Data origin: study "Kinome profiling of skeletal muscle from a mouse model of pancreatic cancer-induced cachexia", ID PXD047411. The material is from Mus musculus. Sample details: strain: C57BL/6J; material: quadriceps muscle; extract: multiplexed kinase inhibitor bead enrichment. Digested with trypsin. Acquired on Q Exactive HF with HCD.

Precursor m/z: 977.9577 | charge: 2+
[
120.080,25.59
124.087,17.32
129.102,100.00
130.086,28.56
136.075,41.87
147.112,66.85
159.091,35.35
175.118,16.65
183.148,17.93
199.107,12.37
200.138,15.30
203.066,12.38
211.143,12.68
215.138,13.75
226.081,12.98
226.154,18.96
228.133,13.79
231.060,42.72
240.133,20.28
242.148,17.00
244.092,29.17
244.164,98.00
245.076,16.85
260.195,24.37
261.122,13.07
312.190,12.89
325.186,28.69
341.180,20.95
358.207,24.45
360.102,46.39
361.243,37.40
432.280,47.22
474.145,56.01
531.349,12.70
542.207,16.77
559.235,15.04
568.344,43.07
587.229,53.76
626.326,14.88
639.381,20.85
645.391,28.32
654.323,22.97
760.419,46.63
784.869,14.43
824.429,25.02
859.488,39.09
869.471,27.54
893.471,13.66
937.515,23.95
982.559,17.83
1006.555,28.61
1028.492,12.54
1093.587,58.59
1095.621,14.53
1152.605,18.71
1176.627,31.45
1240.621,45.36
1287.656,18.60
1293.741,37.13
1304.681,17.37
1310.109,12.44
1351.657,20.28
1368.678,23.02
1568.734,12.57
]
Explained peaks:
mz,ion
120.080,F immonium
129.102,y1-H2O
130.086,y1-NH3
147.112,y1
200.138,int(NL-CO)
203.066,a2
215.138,int(TL)
226.081,int(EN-H2O)
228.133,int(NL)
231.060,b2
242.148,int(LQ)
244.092,int(EN)
245.076,int(DE)
260.195,y2
360.102,b3
361.243,y3
432.280,y4
474.145,b4
531.349,y5
559.235,a5
587.229,b5
645.391,y6
760.419,y7
859.488,y8
1006.555,y9
1093.587,y10
1176.627,y11-CH4SO
1240.621,y11
1304.681,y12-CH4SO
1351.657,y12-NH3
1368.678,y12
ID: DDENLQM(ox)SFVDNVATLK 99%
Modified residues: oxidation on M7
Chemical formula: C82H131N21O32S
Bonds covered: 15 of 16
Protein match: Titin (Ttn, A2ASS6)
Measured neutral mass: 1953.901 Da